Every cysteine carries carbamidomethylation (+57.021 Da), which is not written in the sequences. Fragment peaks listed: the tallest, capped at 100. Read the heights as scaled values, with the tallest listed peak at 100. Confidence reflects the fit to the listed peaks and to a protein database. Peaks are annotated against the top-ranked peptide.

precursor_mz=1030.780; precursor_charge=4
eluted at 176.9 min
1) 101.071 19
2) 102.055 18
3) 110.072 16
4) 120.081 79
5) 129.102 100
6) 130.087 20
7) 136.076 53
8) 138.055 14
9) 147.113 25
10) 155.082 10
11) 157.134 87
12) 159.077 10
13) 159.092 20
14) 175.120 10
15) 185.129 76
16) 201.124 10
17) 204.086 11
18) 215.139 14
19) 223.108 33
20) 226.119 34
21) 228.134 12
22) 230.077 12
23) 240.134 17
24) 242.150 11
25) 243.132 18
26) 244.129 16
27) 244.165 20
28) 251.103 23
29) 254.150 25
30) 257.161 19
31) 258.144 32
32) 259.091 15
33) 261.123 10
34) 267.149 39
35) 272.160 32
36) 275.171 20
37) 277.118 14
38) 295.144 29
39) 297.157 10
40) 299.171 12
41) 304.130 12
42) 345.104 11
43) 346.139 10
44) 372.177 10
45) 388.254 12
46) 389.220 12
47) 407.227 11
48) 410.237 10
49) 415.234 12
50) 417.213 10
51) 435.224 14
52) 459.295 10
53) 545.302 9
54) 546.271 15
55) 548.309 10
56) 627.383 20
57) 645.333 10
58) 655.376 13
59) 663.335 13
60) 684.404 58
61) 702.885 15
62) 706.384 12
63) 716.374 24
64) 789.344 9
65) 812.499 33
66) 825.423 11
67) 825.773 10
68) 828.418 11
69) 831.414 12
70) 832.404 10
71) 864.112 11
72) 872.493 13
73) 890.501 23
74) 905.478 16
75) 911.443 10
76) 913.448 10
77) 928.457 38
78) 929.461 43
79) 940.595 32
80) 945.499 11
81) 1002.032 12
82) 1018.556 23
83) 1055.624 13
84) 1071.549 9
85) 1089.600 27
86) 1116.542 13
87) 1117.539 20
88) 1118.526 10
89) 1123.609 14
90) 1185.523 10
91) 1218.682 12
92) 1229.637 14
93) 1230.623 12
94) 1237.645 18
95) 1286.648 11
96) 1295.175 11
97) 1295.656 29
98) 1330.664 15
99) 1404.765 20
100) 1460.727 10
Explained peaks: 147.113 y1, 275.171 y2, 388.254 y3, 459.295 y4, 627.383 y6, 684.404 y7, 812.499 y8, 940.595 y9, 1055.624 y10, 1218.682 y11, 1404.765 y12, 702.885 y12++, 1002.032 y17++, 1237.645 y21++, 825.423 y21+++, 1330.664 y23++, 185.129 b2, 272.160 b3, 435.224 b4, 548.309 b5, 663.335 b6, 890.501 b8, 1018.556 b9, 1089.600 b10, 545.302 b10++, 1116.542 b20++, 129.102 y1-H2O, 130.087 y1-NH3, 257.161 y2-H2O, 258.144 y2-NH3, 1286.648 y22-NH3++, 254.150 b3-H2O, 417.213 b4-H2O, 645.333 b6-H2O, 872.493 b8-H2O, 157.134 a2, 244.165 a3, 407.227 a4, 155.082 internal GP, 159.077 internal AS, 223.108 internal SY-CO, 226.119 internal GPA, 228.134 internal VQ, 230.077 internal N[Deamidated]N, 240.134 internal PAA, 242.150 internal IQ, 244.129 internal DK, 251.103 internal SY, 259.091 internal EE, 297.157 internal GPAA, 299.171 internal VQA, 345.104 internal N[Deamidated]ND, 372.177 internal LEE, 101.071 Imm-Q, 102.055 Imm-E, 136.076 Imm-Y, 159.092 Imm-W
Candidates:
  LASYLDKVQALEEAN[Deamidated]NDLENKIQDWYDKKGPAAIQK	tentative, 60%
  LASYLDKVQALEEANN[Deamidated]DLENKIQDWYDKKGPAAIQK	doubtful, 15%
  LASYLDKVQALEEANNDLEN[Deamidated]KIQDWYDKKGPAAIQK	doubtful, 10%
  LASYLDKVQALEEANNDLENKIQDWYDKKGPAAIQK via the M+1 peak	doubtful, 10%
Observed mass: 4119.091 Da

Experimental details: The sample was taken from Homo sapiens. The study maps proteome changes in primary human peripheral blood mononuclear cells after inflammatory stimulation and after additional treatment with the anti-inflammatory drug dexamethasone. This dataset holds only the cytoplasmic protein fractions of stimulated, dexamethasone-treated cells from three donors, each measured in several runs. Recorded for this sample: material: peripheral blood mononuclear cells; treatment: inflammatory stimulation plus dexamethasone; extract: cytoplasmic proteins. Digestion of the proteins employed trypsin. The experiment used HCD for fragmentation.